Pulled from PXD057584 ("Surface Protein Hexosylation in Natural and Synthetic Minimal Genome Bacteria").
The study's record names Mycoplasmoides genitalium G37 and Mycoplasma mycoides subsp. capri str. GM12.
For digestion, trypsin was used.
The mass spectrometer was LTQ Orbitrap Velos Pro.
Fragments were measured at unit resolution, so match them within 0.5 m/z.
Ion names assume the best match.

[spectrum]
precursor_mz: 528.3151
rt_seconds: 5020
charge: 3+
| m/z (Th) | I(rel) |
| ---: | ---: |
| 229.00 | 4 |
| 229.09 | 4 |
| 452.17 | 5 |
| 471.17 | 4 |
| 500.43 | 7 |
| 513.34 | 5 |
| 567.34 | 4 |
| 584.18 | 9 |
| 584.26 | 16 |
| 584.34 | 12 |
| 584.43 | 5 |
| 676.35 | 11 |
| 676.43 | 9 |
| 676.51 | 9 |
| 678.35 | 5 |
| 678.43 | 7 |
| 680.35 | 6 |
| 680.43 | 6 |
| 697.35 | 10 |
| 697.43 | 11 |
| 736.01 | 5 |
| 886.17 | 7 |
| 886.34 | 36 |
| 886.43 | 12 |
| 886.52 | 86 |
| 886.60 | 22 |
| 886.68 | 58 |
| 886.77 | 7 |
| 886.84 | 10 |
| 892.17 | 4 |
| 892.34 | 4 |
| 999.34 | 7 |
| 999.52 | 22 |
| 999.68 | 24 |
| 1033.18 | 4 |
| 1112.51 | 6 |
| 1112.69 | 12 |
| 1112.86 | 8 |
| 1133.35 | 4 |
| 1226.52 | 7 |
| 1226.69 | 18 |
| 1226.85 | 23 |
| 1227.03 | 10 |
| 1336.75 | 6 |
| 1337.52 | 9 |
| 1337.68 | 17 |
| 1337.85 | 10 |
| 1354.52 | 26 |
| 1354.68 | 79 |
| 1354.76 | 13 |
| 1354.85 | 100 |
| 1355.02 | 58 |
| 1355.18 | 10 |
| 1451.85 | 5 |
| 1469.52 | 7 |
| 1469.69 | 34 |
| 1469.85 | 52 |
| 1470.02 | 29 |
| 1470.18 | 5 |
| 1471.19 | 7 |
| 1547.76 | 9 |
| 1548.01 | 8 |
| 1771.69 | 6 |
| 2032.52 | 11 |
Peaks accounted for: [(513.34, "y4"), (676.35, "y5 +Y"), (886.52, "y7 +PI"), (999.68, "y8 +I"), (500.43, "y8²⁺"), (1112.69, "y9 +L"), (1226.85, "y10 +N"), (1354.85, "y11 +Q"), (678.35, "y11²⁺"), (1469.85, "y12 +D"), (229.09, "b2 +LD"), (471.17, "b4 +QN"), (584.26, "b5 +L"), (697.43, "b6 +I"), (1337.68, "y11-NH3"), (1451.85, "y12-H2O"), (567.34, "b5-NH3"), (680.43, "b6-NH3")]
First choice: LDQNLIPIYIRPK, near certain, 99%
PTMs: none | Molecular formula: C74H123N19O19 | Calculated mass: 1581.9243 Da | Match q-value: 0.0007 | Protein: DNA topoisomerase 4 subunit A (parC, A0AAE2EHM5) | Position in protein: 714-726 | Precursor neutral mass: 1581.923 Da | Residues the ladder does not order: P7-I8, I10-K13